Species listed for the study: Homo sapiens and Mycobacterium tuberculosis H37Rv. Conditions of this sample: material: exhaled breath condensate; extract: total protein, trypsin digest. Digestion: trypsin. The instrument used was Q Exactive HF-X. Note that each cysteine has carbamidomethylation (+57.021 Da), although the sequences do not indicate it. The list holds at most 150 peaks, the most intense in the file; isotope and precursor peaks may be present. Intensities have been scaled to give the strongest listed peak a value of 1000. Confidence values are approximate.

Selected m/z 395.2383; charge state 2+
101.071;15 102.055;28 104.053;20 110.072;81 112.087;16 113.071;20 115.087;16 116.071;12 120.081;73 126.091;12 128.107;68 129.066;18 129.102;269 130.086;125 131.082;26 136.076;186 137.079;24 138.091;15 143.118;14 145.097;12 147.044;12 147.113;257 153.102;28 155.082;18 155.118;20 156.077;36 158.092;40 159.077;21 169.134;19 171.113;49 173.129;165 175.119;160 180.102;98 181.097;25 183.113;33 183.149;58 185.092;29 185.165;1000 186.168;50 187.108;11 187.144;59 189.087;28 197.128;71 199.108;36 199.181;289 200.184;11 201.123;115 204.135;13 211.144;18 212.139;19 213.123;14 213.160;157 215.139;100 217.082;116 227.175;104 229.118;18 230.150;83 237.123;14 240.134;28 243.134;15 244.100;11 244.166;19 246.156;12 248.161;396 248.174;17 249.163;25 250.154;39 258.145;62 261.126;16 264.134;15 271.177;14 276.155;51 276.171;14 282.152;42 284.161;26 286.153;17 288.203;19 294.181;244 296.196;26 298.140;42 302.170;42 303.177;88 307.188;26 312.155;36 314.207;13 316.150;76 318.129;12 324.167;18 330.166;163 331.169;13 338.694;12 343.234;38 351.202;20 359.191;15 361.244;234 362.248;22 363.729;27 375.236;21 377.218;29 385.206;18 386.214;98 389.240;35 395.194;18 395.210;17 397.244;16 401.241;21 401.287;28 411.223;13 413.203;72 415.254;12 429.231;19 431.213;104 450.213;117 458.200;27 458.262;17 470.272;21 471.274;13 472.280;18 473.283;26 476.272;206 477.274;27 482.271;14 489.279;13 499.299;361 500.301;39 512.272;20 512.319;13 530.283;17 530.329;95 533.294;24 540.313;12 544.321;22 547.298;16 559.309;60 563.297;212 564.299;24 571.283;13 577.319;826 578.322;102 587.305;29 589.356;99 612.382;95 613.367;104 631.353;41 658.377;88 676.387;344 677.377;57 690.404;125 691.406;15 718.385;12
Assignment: LVTDLTK
Confidence: 0.90
Next best: nothing close
Modifications: none; Elemental formula: C35H64N8O12; Share of listed intensity explained: 54%; Cleavages seen: 6 of 6; Order not shown by the fragments: none
Peak identities:
a2+: 185.165
y5+: 577.319
y2+: 248.161
y6+: 676.387
y1-H2O+: 129.102
y1+: 147.113
y3+: 361.244
y4+: 476.272
internal VT-CO: 173.129
internal TDL: 330.166
b2+: 213.160
y1-NH3+: 130.086
internal TD: 217.082
internal VT: 201.123
internal TDLT: 431.213
y5+ M+1: 578.322
internal LT: 215.139
y6-H2O+: 658.377
y2-H2O+: 230.150
internal VTD: 316.150
internal LT-H2O: 197.128
y5-H2O+: 559.309
internal LT-CO: 187.144
a2+ M+1: 186.168
internal VTD-H2O: 298.140
y3-H2O+: 343.234
internal TDL-H2O: 312.155
internal VT-H2O: 183.113
internal TD-CO: 189.087
y4+ M+1: 477.274
b3-H2O+: 296.196
y2+ M+1: 249.163
y3+ M+1: 362.248
a4+: 401.241
b4+: 429.231
internal DL: 229.118
y4-H2O+: 458.262
b4-H2O+: 411.223
b3+: 314.207
internal TDL M+1: 331.169
y6++: 338.694